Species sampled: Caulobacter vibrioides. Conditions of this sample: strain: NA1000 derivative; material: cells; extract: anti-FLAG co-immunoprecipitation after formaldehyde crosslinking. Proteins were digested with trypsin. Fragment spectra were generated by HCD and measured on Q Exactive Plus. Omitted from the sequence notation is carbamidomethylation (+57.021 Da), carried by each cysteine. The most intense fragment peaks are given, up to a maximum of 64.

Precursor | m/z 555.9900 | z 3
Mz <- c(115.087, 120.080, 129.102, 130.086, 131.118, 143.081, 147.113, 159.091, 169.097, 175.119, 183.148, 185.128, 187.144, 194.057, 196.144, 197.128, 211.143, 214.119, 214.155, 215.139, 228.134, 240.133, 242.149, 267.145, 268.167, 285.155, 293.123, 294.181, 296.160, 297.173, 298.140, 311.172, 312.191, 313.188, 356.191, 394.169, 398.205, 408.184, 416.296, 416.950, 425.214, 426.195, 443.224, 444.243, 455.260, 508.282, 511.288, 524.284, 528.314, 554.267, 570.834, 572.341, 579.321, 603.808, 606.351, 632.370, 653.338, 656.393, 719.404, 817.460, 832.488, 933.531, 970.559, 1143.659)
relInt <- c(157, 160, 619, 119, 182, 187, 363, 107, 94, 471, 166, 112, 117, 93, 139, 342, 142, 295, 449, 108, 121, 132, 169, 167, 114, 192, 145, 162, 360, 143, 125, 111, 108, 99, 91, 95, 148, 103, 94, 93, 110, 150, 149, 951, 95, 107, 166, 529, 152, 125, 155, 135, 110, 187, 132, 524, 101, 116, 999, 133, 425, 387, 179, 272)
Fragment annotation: 147.113 y1 +K, 444.243 y4 +PAE, 656.393 y6 +LV, 970.559 y9 +ADK, 570.834 y11^2 +AV, 606.351 y12^2 +A, 242.149 b2 +QL, 313.188 b3 +A, 455.260 b5 +AA, 129.102 y1-H2O, 130.086 y1-NH3, 296.160 b3-NH3, 508.282 b6-H2O, 579.321 b7-H2O, 214.155 a2, 214.119 internal-AAA, 268.167 internal-VPA, 285.155 internal-AAAA, 298.140 internal-PAE
ID: QLAAAAAVADKLVPAEK - very high, 99%
Modifications: none | Molecular formula: C74H128N20O23 | Monoisotopic mass: 1664.9461 Da | Precursor error: +1.2 ppm | Share of listed intensity explained: 35% | Bonds covered: 8 of 16 | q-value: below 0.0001 | Protein's organism: Caulobacter vibrioides | Observed mass: 1664.948 Da | Stretches of unproven order: Q1-L2, A7-V8, A9-K11, L12-V13, P14-E16